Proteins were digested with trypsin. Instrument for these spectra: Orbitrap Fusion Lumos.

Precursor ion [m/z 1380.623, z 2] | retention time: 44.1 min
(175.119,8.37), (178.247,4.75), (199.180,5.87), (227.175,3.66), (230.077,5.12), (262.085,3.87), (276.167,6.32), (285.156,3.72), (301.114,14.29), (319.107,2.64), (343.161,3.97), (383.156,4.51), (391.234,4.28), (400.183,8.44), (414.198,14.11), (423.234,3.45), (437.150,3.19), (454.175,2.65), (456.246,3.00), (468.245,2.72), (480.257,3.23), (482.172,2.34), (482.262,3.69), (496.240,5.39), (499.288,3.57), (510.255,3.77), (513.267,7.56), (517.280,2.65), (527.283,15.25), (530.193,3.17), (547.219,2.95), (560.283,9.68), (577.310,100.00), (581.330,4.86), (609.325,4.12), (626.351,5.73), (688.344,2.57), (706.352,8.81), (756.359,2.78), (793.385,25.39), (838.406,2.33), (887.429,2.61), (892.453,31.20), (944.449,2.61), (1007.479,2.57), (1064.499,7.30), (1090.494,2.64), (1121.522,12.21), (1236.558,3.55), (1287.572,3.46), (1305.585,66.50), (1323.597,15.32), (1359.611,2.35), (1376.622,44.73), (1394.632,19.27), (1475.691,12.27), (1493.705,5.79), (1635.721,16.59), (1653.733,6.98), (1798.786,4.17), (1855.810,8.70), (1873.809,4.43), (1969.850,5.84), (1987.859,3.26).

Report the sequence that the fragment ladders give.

Taking the precursor at m/z 1380.623 with its charge of 2+, we get a neutral mass of 2759.231 Da.

y series read C-terminus first; origin at water plus a proton (19.018):
y1 175.119: +156.101 = R
y2 276.167: +101.048 = T
y3 423.234: +147.067 = F
y4 480.257: +57.023 = G
y5 577.310: +97.053 = P
y6 706.352: +129.042 = E
y7 793.385: +87.033 = S
y8 892.453: +99.068 = V
y9 1007.479: +115.026 = D
y10 1064.499: +57.020 = G
y11 1121.522: +57.023 = G
y ion 1323.597: +202.075 = tentatively A + M, or D + S, order unknown
y ion 1394.632: +71.035 = A
y ion 1493.705: +99.073 = V
y ion 1653.733: +160.028 = C(+57.02)
y ion 1873.809: +220.076 = tentatively G + Y, order unknown
y ion 1987.859: +114.050 = N
MH+ minus the last y ion: 772.38 = an open gap

In the b series, reading runs from the N-terminus and begins at a proton (1.007):
b2 227.175: +226.168 = perhaps L/I + L/I
b4 456.246: +229.071 = tentatively D + N, order unknown
b5 527.283: +71.037 = A
b6 626.351: +99.068 = V
b8 887.429: +261.078 = tentatively C(+57.02) + T, or M(+15.99) + N, order unknown
b9 944.449: +57.020 = G

From b 626.351, y 1987.859 and the neutral mass: 147.04 = M(+15.99)
From b 944.449, y 1653.733 and the neutral mass: 163.06 = Y

Putting the steps together: <gap 226.168><gap 229.071>AVM[Oxidation]NGYC[Carbamidomethyl]VA<gap 202.075>GGDVSEPGFTR. This is not a full sequence.

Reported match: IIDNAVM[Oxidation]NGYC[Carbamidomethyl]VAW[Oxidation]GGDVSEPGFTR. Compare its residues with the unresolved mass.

II weighs 226.168, for the gap of 226.168.
DN weighs 229.070, for the gap of 229.071.
W[Oxidation] weighs 202.074, for the gap of 202.075.
The whole peptide comes to 2759.232 Da, against 2759.231 measured.

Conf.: probable
Identified fragments: y1 (175.12), y2 (276.17), y3 (423.23), y4 (480.26), y5 (577.31), y6 (706.35), y7 (793.39), y8 (892.45), y9 (1007.48), y10 (1064.50), y11 (1121.52), y12 (1323.60), y13 (1394.63), y14 (1493.71), y15 (1653.73), y17 (1873.81), y18 (1987.86), b2 (227.18), b4 (456.25), b5 (527.28), b6 (626.35), b8 (887.43), b9 (944.45), y5-NH3 (560.28), y6-H2O (688.34), y12-H2O (1305.59), y13-H2O (1376.62), y14-H2O (1475.69), y15-H2O (1635.72), y16-H2O (1798.79), y17-H2O (1855.81), y18-H2O (1969.85), b5-NH3 (510.26), b6-NH3 (609.33), b7-NH3 (756.36), b10-NH3 (1090.49), a2 (199.18), a5 (499.29), internal-DN (230.08), internal-M[Oxidation]N (262.09), internal-NAV (285.16), internal-DNA (301.11), internal-M[Oxidation]NG (319.11), internal-IDN (343.16), internal-DNAV (400.18), internal-IDNA (414.20), internal-M[Oxidation]NGY (482.17)